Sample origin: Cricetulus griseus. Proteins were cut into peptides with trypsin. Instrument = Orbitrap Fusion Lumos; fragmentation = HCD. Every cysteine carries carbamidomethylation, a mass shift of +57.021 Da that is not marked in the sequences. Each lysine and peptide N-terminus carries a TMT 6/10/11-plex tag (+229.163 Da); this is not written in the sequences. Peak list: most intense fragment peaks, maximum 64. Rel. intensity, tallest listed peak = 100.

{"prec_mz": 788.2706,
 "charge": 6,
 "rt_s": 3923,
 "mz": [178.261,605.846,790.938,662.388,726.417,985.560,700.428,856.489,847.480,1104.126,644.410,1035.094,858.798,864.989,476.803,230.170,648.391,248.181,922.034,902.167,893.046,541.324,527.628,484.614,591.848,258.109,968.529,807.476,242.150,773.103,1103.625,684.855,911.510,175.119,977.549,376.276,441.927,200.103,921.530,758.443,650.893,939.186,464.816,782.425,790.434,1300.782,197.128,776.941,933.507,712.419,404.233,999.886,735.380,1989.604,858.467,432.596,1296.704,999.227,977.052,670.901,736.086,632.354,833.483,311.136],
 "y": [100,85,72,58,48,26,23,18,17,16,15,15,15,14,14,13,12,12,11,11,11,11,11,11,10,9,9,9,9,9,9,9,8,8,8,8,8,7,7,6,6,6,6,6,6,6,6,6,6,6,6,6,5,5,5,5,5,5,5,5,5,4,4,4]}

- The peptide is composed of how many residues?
  A total of 35 residues.

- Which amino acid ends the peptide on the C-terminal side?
  The residue is arginine (R).

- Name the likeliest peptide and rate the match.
  KLHDEEIQELQAQIQEQHVQIDVDVSKPDLTAALR [almost certain, 99%]

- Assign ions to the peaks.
  605.846 [b6²⁺], 790.938 [b9²⁺], 662.388 [b7²⁺], 726.417 [b8²⁺], 985.560 [y16²⁺], 700.428 [y11²⁺], 856.489 [y8], 847.480 [b10²⁺], 1104.126 [y18²⁺ M+1], 644.410 [y6], 1035.094 [y17²⁺], 864.989 [y14²⁺], 476.803 [b4²⁺], 230.170 [whole tag], 922.034 [y15²⁺ M+1], 902.167 [y22³⁺], 541.324 [b5²⁺], 527.628 [b9³⁺], 484.614 [b8³⁺], 258.109 [int. QE], 968.529 [y24³⁺], 807.476 [y13²⁺], 242.150 [int. IQ], 1103.625 [y18²⁺], 911.510 [b11²⁺], 175.119 [y1], 977.549 [y16-NH3²⁺ M+1], 441.927 [b7³⁺], 200.103 [int. QA], 921.530 [y15²⁺], 650.893 [y10²⁺], 782.425 [b9-NH3²⁺], 1300.782 [y10], 404.233 [b6³⁺], 977.052 [y16-NH3²⁺], 736.086 [y18³⁺]

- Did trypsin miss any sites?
  Yes, 1: after K1.